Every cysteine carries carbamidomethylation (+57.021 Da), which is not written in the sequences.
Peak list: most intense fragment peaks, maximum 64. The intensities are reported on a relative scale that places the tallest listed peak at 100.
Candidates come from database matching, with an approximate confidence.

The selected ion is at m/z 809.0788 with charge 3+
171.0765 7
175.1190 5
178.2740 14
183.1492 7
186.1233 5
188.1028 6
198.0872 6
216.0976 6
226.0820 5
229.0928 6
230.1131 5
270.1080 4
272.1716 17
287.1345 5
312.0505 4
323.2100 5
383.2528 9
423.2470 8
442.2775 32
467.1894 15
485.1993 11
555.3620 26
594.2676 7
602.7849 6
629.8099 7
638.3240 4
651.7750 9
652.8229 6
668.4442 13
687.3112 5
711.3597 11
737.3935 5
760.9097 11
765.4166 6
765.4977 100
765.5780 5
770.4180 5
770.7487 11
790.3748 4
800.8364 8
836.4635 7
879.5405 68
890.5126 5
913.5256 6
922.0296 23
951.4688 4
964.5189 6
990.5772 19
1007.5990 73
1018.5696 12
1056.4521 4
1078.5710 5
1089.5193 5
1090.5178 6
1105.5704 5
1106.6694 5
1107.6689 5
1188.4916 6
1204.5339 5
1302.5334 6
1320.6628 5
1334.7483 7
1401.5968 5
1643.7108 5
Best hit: QSAES[Phospho]PPKSVNNVQNPLLGLPR
Confidence: 0.98
Mods: phosphorylation on S5; Calculated monoisotopic mass: 2424.2162 Da; Precursor mass error: -0.7 ppm; Measured neutral mass: 2424.215 Da; Order taken from the database: Q1-S2, E4-S5, P6-V10, G19-L20
Marked peaks: y(1) = 175.1190 | y(2) = 272.1716 | y(4) = 442.2775 | y(5) = 555.3620 | y(6) = 668.4442 | y(7) = 765.4977 | y(7)++ = 383.2528 | y(8) = 879.5405 | y(9) = 1007.5990 | y(10) = 1106.6694 | y(12) = 1334.7483 | y(17)++ = 922.0296 | y(20)++ = 1105.5704 | b(2) = 216.0976 | b(3) = 287.1345 | y(9)-NH3 = 990.5772 | y(17)-NH3++ = 913.5256 | b(2)-H2O = 198.0872 | b(3)-NH3 = 270.1080 | b(5)-H3PO4 = 485.1993 | b(11)-NH3 = 1188.4916 | b(12)-NH3 = 1302.5334 | b(12)-NH3++ = 651.7750 | b(13)-H3PO4 = 1320.6628 | b(13)-NH3 = 1401.5968 | b(15)-NH3 = 1643.7108 | a(2) = 188.1028 | int. NN = 229.0928 | int. PPK = 323.2100 | y(10) 13C = 1107.6689

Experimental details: Species in the dataset: Saccharomyces cerevisiae and Homo sapiens. Conditions of this sample: extract: phosphopeptides (Fe(III)-IMAC enrichment). Instrument | Orbitrap Fusion Lumos.